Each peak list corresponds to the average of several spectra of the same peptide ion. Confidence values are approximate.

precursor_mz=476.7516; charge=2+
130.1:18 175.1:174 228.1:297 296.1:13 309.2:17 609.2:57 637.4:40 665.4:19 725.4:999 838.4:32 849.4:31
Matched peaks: y1 +R 175.1; y6 725.4; y7 +L 838.4; b2 +NL 228.1; y5-NH3 609.2; b3-H2O 309.2
Best candidate: NLVENAHR, very likely, 90%
Modifications: none
Molecular formula: C39H65N15O13
Calculated monoisotopic mass: 951.4886 Da
Protein match: Sensor protein BasS (basS, P30844)
Taxon: Escherichia coli

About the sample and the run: In terms of species, the sample is from Escherichia coli. Fragmentation mode: HCD. Fragments were measured at unit resolution, so match them within 0.5 m/z.